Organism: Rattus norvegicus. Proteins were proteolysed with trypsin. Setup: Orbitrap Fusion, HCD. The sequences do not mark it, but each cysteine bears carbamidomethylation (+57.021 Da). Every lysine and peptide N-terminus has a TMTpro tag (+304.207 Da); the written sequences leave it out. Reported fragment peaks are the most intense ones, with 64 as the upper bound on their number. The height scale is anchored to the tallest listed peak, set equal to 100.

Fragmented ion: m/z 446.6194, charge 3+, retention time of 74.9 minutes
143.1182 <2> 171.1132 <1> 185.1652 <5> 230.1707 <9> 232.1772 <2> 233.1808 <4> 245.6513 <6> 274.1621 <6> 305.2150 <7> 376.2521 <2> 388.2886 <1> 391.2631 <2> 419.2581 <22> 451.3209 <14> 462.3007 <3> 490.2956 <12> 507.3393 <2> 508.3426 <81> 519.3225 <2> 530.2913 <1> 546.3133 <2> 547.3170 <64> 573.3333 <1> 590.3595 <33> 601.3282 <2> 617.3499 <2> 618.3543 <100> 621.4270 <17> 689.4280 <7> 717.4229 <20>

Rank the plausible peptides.
NAGAVIGK (confidence 0.99)

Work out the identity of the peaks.
618.3543 b(4)
508.3426 y(2)
547.3170 b(3)
590.3595 a(4)
419.2581 b(1)
717.4229 b(5)
621.4270 y(3)
451.3209 y(1)
490.2956 b(2)
305.2150 whole tag
689.4280 a(5)
462.3007 a(2)
601.3282 b(4)-NH3
143.1182 int(AV-CO)
391.2631 a(1)
519.3225 a(3)
171.1132 int(AV)
530.2913 b(3)-NH3